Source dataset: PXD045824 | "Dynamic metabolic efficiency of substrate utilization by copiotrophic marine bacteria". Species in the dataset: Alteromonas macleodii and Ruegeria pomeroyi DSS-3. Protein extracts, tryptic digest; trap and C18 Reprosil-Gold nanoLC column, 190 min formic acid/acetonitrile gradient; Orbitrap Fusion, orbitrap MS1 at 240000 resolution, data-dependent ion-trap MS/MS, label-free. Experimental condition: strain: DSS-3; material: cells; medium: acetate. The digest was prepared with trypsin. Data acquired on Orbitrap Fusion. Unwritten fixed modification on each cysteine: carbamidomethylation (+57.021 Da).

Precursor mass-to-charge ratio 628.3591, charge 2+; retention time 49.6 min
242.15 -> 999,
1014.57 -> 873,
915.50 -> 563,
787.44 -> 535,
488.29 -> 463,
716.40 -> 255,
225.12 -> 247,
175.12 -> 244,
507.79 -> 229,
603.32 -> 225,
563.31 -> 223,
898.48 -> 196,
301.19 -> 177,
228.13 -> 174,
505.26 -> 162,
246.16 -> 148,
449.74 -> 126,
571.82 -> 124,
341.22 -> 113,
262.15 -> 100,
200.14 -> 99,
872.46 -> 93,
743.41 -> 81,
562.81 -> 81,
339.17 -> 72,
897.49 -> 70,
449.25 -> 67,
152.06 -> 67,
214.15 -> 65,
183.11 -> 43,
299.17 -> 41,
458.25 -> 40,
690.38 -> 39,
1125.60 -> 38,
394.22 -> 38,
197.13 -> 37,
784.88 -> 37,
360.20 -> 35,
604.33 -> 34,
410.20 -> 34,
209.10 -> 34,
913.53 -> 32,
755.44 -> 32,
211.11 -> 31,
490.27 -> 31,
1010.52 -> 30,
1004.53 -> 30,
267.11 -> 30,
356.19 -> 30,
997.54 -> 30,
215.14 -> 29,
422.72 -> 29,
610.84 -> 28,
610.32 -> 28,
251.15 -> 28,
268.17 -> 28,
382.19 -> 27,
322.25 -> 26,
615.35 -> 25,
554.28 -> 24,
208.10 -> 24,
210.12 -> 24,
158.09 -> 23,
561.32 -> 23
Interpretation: IQVQALDKNAR - 99%
Modifications: none
Calculated monoisotopic mass: 1254.7044 Da
Error: -0.6 ppm
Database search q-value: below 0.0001
Protein: 3-isopropylmalate dehydratase large subunit (leuC, Q5LX06)
Protein's organism: Ruegeria pomeroyi
Precursor neutral mass: 1254.704 Da
Fragment annotation: y1 175.12; y2 246.16; y3 360.20; y4 488.29; y5 603.32; y6 716.40; y7 787.44; y7++ 394.22; y8 915.50; y8++ 458.25; y9 1014.57; y9++ 507.79; y10++ 571.82; b2 242.15; b3 341.22; y1-NH3 158.09; y8-H2O 897.49; y8-NH3 898.48; y8-H2O++ 449.25; y8-NH3++ 449.74; y9-NH3 997.54; y10-NH3 1125.60; y10-H2O++ 562.81; y10-NH3++ 563.31; b2-NH3 225.12; a2 214.15; QV-CO internal 200.14; QV internal 228.13; VQA internal 299.17; QVQ internal 356.19
Probably mixed in: MIHEQNGVLGR, charge 2, m/z 627.32; its peaks: b3 382.19; y6 615.35; y7 743.41; y8 872.46